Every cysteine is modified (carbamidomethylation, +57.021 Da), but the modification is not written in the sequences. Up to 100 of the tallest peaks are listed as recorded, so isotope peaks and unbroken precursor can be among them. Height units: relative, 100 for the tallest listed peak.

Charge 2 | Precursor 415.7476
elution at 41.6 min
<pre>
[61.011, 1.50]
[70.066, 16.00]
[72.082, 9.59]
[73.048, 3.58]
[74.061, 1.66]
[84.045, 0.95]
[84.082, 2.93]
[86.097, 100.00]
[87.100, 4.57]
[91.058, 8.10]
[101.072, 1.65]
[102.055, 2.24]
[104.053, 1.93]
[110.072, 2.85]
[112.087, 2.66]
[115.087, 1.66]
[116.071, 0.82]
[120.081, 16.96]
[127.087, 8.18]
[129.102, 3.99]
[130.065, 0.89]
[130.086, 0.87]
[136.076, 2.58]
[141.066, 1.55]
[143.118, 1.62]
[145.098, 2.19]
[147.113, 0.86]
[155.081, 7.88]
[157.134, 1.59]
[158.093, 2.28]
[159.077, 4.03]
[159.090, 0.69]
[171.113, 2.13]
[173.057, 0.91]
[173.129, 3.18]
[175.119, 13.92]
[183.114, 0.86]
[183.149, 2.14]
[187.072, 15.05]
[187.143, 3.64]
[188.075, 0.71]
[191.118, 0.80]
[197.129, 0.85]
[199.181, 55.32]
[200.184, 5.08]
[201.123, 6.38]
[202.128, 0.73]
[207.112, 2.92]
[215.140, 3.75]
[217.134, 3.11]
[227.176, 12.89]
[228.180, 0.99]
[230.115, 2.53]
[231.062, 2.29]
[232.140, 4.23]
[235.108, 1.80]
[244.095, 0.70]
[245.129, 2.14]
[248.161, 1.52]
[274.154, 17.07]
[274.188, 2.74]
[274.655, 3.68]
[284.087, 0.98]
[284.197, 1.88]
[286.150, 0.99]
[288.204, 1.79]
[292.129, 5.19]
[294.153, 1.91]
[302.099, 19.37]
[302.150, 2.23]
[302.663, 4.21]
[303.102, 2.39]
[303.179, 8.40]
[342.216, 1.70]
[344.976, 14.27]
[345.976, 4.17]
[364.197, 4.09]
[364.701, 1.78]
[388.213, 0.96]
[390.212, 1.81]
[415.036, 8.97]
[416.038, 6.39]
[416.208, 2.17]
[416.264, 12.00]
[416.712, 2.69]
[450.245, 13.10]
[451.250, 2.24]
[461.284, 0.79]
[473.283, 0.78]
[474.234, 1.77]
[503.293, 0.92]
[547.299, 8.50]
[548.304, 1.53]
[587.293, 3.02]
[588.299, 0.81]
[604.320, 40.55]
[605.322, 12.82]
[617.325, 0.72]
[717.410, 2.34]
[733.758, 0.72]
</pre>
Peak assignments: 70.066 P immonium | 86.097 L/I immonium | 87.100 L/I immonium iso1 | 112.087 R-17 immonium | 120.081 F immonium | 127.087 internal GP-28 | 143.118 internal LG-28 | 155.081 internal GP | 158.093 y1-17 | 171.113 internal LG | 175.119 y1 | 199.181 a2 | 200.184 a2 iso1 | 217.134 internal PF-28 | 227.176 b2 | 228.180 b2 iso1 | 232.140 y2 | 245.129 internal PF | 274.154 y5^2+ | 274.655 y5^2+ iso1 | 284.197 b3 | 286.150 y3-17 | 294.153 y6-17^2+ | 302.150 internal GPF | 302.663 y6^2+ | 303.179 y3 | 450.245 y4 | 451.250 y4 iso1 | 547.299 y5 | 548.304 y5 iso1 | 587.293 y6-17 | 588.299 y6-17 iso1 | 604.320 y6 | 605.322 y6 iso1 | 717.410 y7
Top hit: LLGPFAGR
How sure: high, 99%
Modifications: none; Observed mass: 829.481 Da; Order not fixed by the main ion series: none

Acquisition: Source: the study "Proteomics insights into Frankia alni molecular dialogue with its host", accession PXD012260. The specimen is from Frankia alni ACN14a. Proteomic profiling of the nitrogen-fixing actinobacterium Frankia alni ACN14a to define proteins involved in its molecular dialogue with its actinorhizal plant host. The sample: strain: ACN14a. The peptides come from proteins digested with trypsin. MS used: Q Exactive.